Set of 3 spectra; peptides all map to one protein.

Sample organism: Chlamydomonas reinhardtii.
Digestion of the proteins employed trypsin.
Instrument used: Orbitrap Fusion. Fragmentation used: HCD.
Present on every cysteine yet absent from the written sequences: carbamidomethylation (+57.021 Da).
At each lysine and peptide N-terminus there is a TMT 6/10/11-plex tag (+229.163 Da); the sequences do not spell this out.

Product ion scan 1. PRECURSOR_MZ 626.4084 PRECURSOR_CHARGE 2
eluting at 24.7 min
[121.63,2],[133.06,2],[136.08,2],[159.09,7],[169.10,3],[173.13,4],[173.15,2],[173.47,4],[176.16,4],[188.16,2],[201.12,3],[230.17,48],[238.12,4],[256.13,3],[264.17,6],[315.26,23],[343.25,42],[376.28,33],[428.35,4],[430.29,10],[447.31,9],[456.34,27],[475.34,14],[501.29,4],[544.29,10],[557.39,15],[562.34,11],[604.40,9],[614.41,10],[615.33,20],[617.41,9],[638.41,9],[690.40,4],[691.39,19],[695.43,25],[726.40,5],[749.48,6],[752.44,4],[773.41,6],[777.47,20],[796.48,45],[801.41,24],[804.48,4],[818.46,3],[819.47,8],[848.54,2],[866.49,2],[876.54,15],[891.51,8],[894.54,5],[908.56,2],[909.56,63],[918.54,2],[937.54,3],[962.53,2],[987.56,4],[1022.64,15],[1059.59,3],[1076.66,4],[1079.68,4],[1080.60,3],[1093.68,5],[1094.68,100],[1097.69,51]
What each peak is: 136.08 [Imm-Y] | 230.17 [intact tag] | 315.26 [a1] | 343.25 [b1] | 376.28 [y1] | 428.35 [a2] | 456.34 [b2] | 475.34 [y2] | 557.39 [b3] | 614.41 [b4] | 617.41 [precursor-H2O²⁺] | 638.41 [y3] | 695.43 [y4] | 749.48 [a5] | 777.47 [b5] | 796.48 [y5] | 848.54 [a6] | 876.54 [b6] | 909.56 [y6]
Putative peptide: ILTGYVK [0.99]

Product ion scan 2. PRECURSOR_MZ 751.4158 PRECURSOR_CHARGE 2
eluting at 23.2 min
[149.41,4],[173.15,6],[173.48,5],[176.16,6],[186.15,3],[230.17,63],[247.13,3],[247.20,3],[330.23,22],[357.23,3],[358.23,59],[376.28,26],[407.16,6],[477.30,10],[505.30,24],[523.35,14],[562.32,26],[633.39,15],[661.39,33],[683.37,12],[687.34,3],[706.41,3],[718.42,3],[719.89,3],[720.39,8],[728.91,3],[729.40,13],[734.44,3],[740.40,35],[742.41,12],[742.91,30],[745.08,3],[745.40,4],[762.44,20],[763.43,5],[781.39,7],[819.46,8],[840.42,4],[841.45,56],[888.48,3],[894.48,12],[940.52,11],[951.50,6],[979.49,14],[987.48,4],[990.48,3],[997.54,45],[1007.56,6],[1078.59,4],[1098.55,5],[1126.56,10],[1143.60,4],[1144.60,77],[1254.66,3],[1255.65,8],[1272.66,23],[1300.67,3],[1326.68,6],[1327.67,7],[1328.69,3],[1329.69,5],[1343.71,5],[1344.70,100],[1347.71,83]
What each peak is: 230.17 [intact tag] | 330.23 [a1] | 358.23 [b1] | 376.28 [y1] | 477.30 [a2] | 505.30 [b2] | 523.35 [y2] | 562.32 [b3] | 633.39 [a4] | 661.39 [b4] | 683.37 [y3] | 734.44 [a5] | 740.40 [y4] | 742.41 [precursor-H2O²⁺] | 742.91 [precursor-NH3²⁺] | 745.40 [b5-NH3] | 762.44 [b5] | 819.46 [b6] | 841.45 [y5] | 940.52 [y6] | 979.49 [b7] | 997.54 [y7] | 1126.56 [b8] | 1144.60 [y8]
Putative peptide: QFGVTGCFK [0.99]

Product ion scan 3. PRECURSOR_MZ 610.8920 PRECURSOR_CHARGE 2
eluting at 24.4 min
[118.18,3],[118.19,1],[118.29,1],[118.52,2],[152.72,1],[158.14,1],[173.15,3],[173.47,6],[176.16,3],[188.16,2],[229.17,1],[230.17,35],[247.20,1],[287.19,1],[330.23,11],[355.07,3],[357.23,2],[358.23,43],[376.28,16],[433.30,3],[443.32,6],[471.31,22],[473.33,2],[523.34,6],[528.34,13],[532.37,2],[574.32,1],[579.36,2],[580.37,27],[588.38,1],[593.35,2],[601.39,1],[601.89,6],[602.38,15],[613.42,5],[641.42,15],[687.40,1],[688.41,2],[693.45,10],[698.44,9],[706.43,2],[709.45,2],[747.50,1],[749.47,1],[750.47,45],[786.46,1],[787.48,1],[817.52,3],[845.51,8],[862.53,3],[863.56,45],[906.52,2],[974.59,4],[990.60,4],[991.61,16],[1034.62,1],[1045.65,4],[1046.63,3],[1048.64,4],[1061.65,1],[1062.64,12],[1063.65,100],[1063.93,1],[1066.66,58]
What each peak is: 230.17 [intact tag] | 330.23 [a1] | 358.23 [b1] | 376.28 [y1] | 443.32 [a2] | 471.31 [b2] | 523.34 [y2] | 528.34 [b3] | 580.37 [y3] | 601.89 [precursor-H2O²⁺] | 602.38 [precursor-NH3²⁺] | 613.42 [a4] | 641.42 [b4] | 693.45 [y4] | 698.44 [b5] | 750.47 [y5] | 817.52 [a6] | 845.51 [b6] | 863.56 [y6]
Putative peptide: QIGLGFK [0.99]

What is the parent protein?
Small ribosomal subunit protein uS17 N-terminal domain-containing protein (CHLRE_12g514500v5, A8JHC3).

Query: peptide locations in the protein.
QFGVTGCFK (12-20), QIGLGFK (37-43), ILTGYVK (70-76).

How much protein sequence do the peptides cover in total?
Coverage 15% (23/156 residues).